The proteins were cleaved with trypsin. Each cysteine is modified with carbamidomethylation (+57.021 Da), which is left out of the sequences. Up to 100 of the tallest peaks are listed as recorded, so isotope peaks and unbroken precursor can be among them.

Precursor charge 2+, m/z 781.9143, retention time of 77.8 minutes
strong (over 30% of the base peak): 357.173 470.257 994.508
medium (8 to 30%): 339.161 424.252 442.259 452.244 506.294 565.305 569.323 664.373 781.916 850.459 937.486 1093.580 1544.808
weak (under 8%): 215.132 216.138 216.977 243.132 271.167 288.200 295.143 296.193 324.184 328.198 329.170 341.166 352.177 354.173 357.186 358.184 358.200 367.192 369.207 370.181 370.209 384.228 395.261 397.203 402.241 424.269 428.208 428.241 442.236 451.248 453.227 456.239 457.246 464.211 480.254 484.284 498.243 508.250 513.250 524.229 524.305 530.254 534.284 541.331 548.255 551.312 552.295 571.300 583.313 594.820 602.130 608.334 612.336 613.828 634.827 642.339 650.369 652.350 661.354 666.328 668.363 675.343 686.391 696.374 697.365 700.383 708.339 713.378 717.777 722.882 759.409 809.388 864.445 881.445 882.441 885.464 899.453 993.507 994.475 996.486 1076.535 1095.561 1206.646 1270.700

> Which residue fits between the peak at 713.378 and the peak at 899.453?
Measured gap 186.075 versus residue mass 186.079: a match to tryptophan (W).

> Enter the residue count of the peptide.
The peptide has 13 residues.

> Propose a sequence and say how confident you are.
EINLVGSWVYNLR [secure]

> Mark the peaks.
y_8 = 994.508; b_4 = 470.257; b_3 = 357.173; y_9 = 1093.580; y_5 = 664.373; b_3-H2O = 339.161; y_4 = 565.305; y_7 = 937.486; b_5 = 569.323; y_6 = 850.459; b_4-H2O = 452.244; parent(2+) = 781.916; b_5-H2O = 551.312; a_5 = 541.331; b_7 = 713.378; b_2 = 243.132; b_4-NH3 = 453.227; b_6-H2O = 608.334; b_5-NH3 = 552.295; y_3 = 402.241; y_10 = 1206.646; b_8-NH3 = 882.441; y_9-NH3 = 1076.535; b_8-H2O = 881.445; y_11-NH3(2+) = 652.350; y_2 = 288.200; b_8 = 899.453; y_10-H2O(2+) = 594.820

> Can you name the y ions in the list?
y2, y3, y4, y5, y6, y7, y8, y9 and y10.